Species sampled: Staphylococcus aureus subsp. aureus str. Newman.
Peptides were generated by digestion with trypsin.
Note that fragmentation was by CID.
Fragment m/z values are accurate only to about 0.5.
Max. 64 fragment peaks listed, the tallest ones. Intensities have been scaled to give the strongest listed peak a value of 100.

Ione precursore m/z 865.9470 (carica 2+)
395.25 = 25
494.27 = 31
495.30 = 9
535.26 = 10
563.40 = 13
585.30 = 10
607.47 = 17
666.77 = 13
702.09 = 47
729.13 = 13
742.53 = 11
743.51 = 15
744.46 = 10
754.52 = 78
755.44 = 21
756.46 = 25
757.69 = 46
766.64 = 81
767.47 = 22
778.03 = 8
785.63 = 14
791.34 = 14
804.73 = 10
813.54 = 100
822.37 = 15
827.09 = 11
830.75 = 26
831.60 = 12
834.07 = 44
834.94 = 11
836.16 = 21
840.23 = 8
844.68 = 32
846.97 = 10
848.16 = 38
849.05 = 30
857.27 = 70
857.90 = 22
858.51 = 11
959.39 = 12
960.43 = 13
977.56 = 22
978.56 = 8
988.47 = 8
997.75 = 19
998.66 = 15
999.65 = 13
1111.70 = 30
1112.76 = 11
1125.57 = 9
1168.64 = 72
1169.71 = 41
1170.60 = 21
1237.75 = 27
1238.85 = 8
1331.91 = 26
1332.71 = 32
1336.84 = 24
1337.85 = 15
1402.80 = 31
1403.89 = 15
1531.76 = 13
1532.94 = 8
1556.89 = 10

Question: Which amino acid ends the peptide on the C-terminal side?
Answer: Arginine, symbol R.

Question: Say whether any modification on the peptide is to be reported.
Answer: No.

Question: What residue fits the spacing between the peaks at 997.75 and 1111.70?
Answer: The residue mass of asparagine (N) is 114.04, which matches the gap of 113.95.

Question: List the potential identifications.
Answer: AKEAYGNKDFIVGYR
Match probability: 99%
Other possibilities: none found

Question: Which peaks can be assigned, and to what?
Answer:
395.25	y3
494.27	y4
495.30	y4 M+1
563.40	b5
607.47	y5
702.09	y12++
754.52	y6
755.44	y6 M+1
766.64	y13++
830.75	y14++
857.27	precursor-H2O++
960.43	b9-NH3
977.56	b9
978.56	b9 M+1
997.75	y8
998.66	y8 M+1
1111.70	y9
1112.76	y9 M+1
1168.64	y10
1169.71	y10 M+1
1237.75	b11
1238.85	b11 M+1
1336.84	b12
1337.85	b12 M+1
1402.80	y12
1403.89	y12 M+1
1531.76	y13
1532.94	y13 M+1
1556.89	b14

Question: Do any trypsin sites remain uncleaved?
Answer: Missed sites: 2, after K2 and K8.

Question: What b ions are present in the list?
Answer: b5, b9, b11, b12 and b14.